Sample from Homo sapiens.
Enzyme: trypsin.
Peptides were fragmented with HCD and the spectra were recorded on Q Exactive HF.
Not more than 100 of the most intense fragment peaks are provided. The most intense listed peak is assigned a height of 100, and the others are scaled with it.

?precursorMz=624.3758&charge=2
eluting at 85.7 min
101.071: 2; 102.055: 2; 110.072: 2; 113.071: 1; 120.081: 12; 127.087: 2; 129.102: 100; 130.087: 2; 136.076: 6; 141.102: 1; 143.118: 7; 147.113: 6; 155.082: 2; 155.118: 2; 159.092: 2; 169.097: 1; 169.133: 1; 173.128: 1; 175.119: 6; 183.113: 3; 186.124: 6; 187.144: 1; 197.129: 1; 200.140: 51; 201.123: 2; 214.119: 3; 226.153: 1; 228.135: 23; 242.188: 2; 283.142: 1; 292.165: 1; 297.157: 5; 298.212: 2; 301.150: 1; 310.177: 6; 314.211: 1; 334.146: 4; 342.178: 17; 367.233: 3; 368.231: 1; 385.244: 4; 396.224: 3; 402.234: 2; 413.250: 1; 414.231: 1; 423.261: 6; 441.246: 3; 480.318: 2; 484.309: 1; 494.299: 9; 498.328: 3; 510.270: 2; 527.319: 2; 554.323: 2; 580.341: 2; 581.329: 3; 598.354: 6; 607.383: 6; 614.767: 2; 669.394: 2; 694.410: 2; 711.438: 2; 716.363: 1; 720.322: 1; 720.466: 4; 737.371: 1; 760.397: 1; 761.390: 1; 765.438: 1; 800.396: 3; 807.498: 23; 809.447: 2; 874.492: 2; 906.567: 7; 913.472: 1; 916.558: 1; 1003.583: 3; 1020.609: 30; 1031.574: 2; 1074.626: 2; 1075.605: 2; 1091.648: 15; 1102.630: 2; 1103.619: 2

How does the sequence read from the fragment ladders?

The neutral mass is 1246.737 Da for the 2+ precursor at m/z 624.3758.

The y ions, taken from the C-terminus, build up from water plus a proton (19.018):
y1 147.113: +128.095 = K
y2 310.177: +163.064 = Y
y3 423.261: +113.084 = L/I
y4 494.299: +71.038 = A
y5 607.383: +113.084 = L/I
y6 720.466: +113.083 = L/I
y7 807.498: +87.032 = S
y8 906.567: +99.069 = V
y9 1020.609: +114.042 = N
y10 1091.648: +71.039 = A
The gap from the last y ion to the whole peptide (MH+) is 156.10, which corresponds to maybe R, or G + V; order not shown

b ions, from the N-terminus, starting at a proton (1.007):
b2 228.135: +227.128 = maybe A + R, or L/I + N, or Q + V; order not shown
b3 342.178: +114.043 = N
b4 441.246: +99.068 = V

What the steps support is [gap 156.10]ANVSLLALYK; they leave the rest open. Any L could be I.

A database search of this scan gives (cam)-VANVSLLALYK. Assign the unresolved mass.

(cam)-V accounts for the 156.10 gap (calc. 156.090).
Whole peptide: calculated 1246.729 Da, measured 1246.737.

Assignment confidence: 85%
Fragment ions:
ion	m/z
a1	129.102
y1-NH3	130.087
Y immonium	136.076
y1	147.113
int SL-CO	173.128
int SL-H2O	183.113
int NV-CO	186.124
a2	200.140
int SL	201.123
int NV	214.119
b2	228.135
int NVS-H2O	283.142
y2-H2O	292.165
int LLA	298.212
int NVS	301.150
y2	310.177
b3	342.178
int SLLA	385.244
a4	413.250
y3	423.261
b4	441.246
y4	494.299
b5-H2O	510.270
y5	607.383
y6	720.466
y7	807.498
y8	906.567
y9-NH3	1003.583
y9	1020.609
y10-NH3	1074.626
y10	1091.648